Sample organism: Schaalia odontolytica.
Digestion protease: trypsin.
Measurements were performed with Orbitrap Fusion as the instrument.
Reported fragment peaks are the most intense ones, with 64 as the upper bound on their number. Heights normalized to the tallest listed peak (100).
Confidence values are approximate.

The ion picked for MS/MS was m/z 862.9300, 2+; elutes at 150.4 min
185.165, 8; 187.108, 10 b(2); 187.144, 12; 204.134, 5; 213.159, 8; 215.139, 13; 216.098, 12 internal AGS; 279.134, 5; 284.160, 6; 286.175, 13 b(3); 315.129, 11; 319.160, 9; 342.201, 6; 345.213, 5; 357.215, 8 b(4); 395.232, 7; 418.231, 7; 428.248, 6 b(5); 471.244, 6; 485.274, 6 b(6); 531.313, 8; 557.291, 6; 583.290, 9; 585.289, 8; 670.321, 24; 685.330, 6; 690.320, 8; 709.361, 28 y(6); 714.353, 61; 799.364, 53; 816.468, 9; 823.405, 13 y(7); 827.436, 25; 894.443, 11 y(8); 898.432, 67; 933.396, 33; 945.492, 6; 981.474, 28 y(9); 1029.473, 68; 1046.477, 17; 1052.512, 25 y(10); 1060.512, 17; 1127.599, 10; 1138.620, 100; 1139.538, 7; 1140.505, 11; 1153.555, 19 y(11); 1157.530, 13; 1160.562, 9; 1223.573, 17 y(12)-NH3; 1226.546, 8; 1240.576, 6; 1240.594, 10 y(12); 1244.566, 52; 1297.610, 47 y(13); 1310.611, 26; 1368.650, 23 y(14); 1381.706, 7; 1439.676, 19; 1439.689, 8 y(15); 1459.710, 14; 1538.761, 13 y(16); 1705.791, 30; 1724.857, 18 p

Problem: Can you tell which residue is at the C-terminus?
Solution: Lysine [K].

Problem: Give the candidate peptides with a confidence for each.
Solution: SVVAAGSTASANPEAQHK
P(correct): 0.99
Other contenders: none

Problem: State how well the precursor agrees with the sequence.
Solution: The mass error is -2.0 ppm, as the calculated m/z is 862.9317.

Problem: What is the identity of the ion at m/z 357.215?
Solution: m/z 357.215 = b(4); the first 4 residues (SVVA), charge 1+.